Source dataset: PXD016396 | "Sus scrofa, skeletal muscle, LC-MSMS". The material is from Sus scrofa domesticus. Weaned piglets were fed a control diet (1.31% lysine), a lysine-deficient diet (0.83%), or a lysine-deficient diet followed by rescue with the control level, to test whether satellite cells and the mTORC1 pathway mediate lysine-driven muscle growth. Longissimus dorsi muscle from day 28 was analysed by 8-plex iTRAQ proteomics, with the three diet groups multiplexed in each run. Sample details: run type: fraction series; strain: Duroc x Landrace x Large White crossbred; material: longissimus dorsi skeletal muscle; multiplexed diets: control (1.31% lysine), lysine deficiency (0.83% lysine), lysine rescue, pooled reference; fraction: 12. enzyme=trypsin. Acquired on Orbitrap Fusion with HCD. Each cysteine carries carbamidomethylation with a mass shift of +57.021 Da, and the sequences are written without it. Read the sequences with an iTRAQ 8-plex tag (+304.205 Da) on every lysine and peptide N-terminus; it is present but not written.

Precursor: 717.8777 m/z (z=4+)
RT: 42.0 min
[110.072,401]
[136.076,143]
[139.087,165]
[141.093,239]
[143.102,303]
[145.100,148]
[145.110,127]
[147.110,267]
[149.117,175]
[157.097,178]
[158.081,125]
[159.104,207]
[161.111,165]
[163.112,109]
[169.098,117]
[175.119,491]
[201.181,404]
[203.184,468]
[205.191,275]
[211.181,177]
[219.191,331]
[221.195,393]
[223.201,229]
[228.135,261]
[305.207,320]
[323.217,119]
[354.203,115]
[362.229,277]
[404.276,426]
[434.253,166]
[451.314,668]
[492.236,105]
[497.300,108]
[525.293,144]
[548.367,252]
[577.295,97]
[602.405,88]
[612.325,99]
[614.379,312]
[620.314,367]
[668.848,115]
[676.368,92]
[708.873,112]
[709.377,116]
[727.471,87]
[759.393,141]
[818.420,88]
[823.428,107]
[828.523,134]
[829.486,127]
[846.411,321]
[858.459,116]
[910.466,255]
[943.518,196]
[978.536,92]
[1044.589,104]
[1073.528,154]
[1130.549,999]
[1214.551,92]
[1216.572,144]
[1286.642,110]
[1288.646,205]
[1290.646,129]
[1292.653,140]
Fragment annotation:
ion	m/z
immonium H	110.072
b1	434.253
y1	451.314
b6^2	492.236
b3	620.314
a5	818.420
b5	846.411
y13^2	943.518
Possible identities:
* EGEPEHPMVDNWRPTQPLK, probable, 90%
Chemical formula: C113[13C]14H198N34[15N]2O37S; Calculated monoisotopic mass: 2867.4850 Da; Matched intensity: 17%; Bond coverage: 5 of 18; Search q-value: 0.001; Precursor neutral mass: 2867.482 Da